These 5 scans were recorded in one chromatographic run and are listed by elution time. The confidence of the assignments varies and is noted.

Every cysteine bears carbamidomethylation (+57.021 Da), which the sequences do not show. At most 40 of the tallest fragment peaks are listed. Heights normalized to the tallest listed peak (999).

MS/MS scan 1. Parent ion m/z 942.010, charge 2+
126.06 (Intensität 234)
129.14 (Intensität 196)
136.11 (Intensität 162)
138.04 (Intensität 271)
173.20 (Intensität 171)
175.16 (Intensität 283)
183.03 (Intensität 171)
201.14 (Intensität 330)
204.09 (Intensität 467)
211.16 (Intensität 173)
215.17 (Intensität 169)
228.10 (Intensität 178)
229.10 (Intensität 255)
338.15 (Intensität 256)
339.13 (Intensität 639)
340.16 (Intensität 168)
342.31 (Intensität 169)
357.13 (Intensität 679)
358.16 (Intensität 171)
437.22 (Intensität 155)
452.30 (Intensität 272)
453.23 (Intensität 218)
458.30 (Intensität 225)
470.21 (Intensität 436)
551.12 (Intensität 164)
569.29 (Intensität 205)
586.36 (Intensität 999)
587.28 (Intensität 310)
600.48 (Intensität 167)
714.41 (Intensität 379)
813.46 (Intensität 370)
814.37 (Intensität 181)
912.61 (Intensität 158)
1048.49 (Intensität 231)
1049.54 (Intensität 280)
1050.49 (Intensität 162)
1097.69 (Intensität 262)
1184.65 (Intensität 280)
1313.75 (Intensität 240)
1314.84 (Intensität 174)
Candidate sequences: {"DIKLENLMLDKDGHIK isolated at M+1": "80%", "other": "20%"}
Fragment ions:
569.29  y5
229.10  b2
357.13  b3
470.21  b4
1313.75  b11
129.14  y1-H2O
437.22  y4-NH3
211.16  b2-H2O
339.13  b3-H2O
452.30  b4-H2O
201.14  a2
358.16  b3 isotope
1314.84  b11 isotope

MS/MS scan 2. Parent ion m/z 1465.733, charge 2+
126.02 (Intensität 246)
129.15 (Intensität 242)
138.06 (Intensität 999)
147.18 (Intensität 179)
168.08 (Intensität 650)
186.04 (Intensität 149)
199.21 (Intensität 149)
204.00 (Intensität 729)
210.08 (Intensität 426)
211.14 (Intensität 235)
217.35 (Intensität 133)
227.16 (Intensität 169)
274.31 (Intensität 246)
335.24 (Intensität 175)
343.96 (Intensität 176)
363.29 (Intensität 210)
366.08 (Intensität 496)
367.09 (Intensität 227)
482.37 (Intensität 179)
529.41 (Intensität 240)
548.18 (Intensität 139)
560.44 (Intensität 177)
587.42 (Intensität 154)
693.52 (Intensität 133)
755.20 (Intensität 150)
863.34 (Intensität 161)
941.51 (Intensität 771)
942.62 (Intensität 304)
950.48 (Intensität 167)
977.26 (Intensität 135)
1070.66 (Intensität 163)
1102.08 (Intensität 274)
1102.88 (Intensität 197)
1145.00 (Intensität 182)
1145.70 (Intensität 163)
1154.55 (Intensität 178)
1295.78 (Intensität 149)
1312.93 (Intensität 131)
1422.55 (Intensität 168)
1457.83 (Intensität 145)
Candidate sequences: {"SEFPESWLWNVEDLKEPPKNGISTK": "90%"}
Order taken from the database: F3-W7, L8-K15, P17-I22, S23-T24
Fragment ions:
147.18  y1
335.24  y3
941.51  y9
1070.66  y10
1422.55  y24(2+)
217.35  b2
863.34  b7
129.15  y1-H2O
199.21  b2-H2O
942.62  y9 isotope

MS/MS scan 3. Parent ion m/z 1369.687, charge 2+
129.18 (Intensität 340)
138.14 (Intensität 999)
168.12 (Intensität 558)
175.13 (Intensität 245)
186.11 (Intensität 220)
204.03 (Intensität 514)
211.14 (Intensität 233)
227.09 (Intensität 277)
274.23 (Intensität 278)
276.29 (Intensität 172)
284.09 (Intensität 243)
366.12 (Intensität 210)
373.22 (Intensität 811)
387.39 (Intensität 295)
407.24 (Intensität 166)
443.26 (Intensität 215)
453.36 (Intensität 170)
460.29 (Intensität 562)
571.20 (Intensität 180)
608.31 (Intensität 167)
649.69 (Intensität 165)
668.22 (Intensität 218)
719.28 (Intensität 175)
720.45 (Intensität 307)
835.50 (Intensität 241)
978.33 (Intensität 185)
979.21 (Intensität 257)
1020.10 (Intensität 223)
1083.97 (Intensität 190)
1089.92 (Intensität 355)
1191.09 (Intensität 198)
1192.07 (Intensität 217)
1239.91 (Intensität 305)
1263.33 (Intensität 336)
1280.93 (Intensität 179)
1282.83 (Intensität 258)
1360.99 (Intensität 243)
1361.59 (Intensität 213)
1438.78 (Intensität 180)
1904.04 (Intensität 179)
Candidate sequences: {"IEDGFSLKEQLQDMGLVDLFSPEK": "90%"}
Order taken from the database: I1-D3, G4-V17, L19-F20, E23-K24
Fragment ions:
276.29  y2
373.22  y3
460.29  y4
720.45  y6
835.50  y7
1191.09  y21(2+)
1904.04  b17
129.18  y1-H2O
443.26  y4-NH3
1239.91  y22-H2O(2+)
387.39  a4
1360.99  p-H2O(2+)
1361.59  p-NH3(2+)

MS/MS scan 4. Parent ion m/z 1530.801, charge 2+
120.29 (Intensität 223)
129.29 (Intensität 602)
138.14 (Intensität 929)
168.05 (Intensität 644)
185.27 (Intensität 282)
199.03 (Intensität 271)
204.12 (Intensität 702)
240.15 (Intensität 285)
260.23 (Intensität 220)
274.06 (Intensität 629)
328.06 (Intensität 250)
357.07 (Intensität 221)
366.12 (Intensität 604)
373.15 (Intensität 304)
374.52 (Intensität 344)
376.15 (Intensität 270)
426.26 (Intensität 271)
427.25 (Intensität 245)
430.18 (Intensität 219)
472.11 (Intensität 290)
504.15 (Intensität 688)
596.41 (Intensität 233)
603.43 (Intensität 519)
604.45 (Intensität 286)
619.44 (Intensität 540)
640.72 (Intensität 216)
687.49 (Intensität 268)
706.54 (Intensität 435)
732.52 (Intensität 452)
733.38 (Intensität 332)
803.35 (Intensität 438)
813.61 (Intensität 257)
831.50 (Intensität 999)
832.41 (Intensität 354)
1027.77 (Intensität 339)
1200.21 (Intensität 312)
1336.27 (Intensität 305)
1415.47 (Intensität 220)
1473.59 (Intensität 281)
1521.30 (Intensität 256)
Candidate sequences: {"VEKFDLVPVPTNLYGDFFTGDAYVILK": "90%"}
Order taken from the database: V1-K3, P8-V9, P10-D21, A22-Y23, L26-K27
Fragment ions:
260.23  y2
373.15  y3
472.11  y4
706.54  y6
357.07  b3
504.15  b4
619.44  b5
732.52  b6
831.50  b7
1027.77  b9
129.29  y1-H2O
813.61  b7-H2O
120.29  imm F
832.41  b7 isotope

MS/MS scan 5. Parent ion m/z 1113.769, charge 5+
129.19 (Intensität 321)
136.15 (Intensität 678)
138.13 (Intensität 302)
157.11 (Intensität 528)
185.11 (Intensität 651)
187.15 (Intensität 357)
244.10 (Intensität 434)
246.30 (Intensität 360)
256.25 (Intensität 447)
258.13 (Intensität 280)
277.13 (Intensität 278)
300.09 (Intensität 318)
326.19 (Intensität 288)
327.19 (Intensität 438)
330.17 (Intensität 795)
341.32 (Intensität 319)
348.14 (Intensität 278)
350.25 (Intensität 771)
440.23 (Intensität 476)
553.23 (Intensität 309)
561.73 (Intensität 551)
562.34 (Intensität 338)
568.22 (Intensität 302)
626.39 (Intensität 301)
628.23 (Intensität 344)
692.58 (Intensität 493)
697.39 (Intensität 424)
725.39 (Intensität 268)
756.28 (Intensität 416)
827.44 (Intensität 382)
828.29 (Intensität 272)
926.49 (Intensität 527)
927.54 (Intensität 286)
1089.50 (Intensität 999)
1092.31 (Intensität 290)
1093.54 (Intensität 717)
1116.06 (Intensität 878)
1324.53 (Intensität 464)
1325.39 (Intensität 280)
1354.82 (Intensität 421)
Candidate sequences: no confident match

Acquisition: The origin of the sample is Homo sapiens. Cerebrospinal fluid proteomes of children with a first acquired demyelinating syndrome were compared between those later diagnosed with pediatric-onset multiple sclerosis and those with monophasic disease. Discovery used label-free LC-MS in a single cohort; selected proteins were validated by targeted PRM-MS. Conditions of this sample: material: cerebrospinal fluid; time: first demyelinating attack. Peptides were produced with trypsin as the protease. Mass spectrometer used: Orbitrap Fusion. Fragment masses are of low resolution, good to about 0.5 m/z.